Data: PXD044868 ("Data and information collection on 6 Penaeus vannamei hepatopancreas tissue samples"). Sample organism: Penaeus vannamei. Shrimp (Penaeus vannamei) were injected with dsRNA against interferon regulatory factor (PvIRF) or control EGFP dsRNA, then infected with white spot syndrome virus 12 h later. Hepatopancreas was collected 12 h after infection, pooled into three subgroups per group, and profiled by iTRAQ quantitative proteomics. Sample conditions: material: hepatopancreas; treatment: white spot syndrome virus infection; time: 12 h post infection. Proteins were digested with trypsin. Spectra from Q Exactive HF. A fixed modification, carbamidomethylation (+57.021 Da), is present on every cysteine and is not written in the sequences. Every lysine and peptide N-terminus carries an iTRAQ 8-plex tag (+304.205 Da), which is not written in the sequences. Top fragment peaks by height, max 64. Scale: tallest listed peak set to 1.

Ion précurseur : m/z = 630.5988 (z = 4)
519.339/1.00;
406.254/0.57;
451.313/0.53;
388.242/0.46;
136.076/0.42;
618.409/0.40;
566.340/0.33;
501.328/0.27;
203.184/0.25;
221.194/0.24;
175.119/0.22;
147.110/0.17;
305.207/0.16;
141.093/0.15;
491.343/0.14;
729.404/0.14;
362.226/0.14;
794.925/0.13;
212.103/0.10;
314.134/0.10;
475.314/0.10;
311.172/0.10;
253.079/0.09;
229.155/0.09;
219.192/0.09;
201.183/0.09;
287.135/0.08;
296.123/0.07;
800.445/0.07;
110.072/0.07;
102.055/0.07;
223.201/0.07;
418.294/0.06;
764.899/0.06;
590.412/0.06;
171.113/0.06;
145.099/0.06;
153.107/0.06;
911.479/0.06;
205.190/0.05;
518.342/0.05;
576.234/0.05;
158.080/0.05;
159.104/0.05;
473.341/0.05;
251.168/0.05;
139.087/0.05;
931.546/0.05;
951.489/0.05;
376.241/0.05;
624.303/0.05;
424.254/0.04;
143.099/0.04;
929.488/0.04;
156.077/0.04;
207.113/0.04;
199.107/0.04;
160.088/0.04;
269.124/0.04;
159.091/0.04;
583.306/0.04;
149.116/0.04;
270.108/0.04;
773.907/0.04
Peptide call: TIVPTDPNVILTEAYDK + a sodium ion in place of a proton (+21.982 Da) (site open) 90%
Peak assignments:
451.313: y1
566.340: y2
729.404: y3
800.445: y4
583.306: y7^2+
794.925: y11^2+
951.489: y14^2+
406.254: b1
519.339: b2
618.409: b3
931.546: b6
501.328: b2-H2O
491.343: a2
590.412: a3
171.113: internal-PT-CO
199.107: internal-PT
212.103: internal-PN
253.079: internal-TE(na)
296.123: internal-PTD-H2O
311.172: internal-PNV
314.134: internal-PTD
424.254: internal-PNVI
136.076: immonium Y